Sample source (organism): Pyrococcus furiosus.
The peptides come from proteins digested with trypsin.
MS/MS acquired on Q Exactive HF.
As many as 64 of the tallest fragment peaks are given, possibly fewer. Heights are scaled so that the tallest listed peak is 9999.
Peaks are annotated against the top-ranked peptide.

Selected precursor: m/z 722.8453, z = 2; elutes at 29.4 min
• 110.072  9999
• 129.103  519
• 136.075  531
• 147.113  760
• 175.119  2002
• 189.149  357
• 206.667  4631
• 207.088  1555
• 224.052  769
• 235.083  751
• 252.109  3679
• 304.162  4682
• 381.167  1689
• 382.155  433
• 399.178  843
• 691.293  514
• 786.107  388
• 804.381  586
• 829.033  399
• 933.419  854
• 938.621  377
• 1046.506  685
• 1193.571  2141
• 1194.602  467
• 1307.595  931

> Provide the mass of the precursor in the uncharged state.
By the relation M = (m/z − 1.00728) × 2, M is 1443.676 Da.

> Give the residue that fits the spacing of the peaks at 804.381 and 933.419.
The residue mass of glutamate (E) is 129.043, which matches the gap of 129.038.

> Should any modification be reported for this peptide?
Nope.

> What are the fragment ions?
175.119: y1 +R | 304.162: y2 +E | 691.293: y6 | 804.381: y7 +L | 933.419: y8 +E | 1046.506: y9 +L | 1193.571: y10 +F | 252.109: b2 +HN | 399.178: b3 +F | 235.083: b2-NH3 | 381.167: b3-H2O | 382.155: b3-NH3 | 110.072: imm H

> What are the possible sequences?
HNFLELNASDER 99%